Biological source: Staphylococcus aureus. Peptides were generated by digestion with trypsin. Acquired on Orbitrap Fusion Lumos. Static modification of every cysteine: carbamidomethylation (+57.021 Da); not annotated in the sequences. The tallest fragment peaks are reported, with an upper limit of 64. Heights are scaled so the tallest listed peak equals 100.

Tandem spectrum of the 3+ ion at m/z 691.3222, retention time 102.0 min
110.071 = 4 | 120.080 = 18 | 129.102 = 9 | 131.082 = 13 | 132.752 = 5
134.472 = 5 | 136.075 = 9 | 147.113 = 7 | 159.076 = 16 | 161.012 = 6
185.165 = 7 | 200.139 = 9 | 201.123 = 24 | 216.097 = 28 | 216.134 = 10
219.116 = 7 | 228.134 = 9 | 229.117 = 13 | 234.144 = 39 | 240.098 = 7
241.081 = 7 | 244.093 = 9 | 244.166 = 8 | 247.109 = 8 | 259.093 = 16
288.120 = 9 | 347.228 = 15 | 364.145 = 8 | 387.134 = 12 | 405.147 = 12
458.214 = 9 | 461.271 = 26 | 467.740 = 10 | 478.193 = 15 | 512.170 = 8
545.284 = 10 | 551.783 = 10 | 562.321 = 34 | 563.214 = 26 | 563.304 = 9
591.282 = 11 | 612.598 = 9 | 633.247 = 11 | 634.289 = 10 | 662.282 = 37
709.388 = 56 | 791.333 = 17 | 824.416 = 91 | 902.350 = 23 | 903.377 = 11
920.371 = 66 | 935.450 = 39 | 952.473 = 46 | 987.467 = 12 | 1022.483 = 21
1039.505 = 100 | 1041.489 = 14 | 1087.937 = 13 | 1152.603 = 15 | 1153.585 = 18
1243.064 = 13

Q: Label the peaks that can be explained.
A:
* 120.080 = F immonium
* 129.102 = y1-18
* 131.082 = a2
* 147.113 = y1
* 159.076 = b2
* 200.139 = int NI-28
* 201.123 = int LS
* 216.097 = int SQ
* 216.134 = y2-18
* 228.134 = int NI
* 229.117 = int VE
* 234.144 = y2
* 241.081 = int EE-18
* 244.093 = int QD
* 259.093 = int EE
* 288.120 = b3
* 347.228 = y3
* 387.134 = int EQM[Oxidation]-18
* 405.147 = int EQM[Oxidation]
* 461.271 = y4
* 467.740 = y8-18^2+
* 478.193 = int SQDF
* 562.321 = y5
* 563.214 = b5
* 634.289 = a6
* 662.282 = b6
* 709.388 = y6
* 791.333 = b7
* 824.416 = y7
* 902.350 = b8-18
* 920.371 = b8
* 935.450 = y8-17
* 952.473 = y8
* 1022.483 = y9-17
* 1039.505 = y9
* 1152.603 = y10

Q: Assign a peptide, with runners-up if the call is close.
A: SAEQM[Oxidation]VEELSQDFTNISK (99%)

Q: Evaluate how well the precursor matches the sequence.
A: The deviation from the calculated m/z of 691.3211 is +1.5 ppm.

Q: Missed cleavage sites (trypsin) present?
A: None.

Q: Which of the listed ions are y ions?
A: y1, y2, y3, y4, y5, y6, y7, y8, y9 and y10.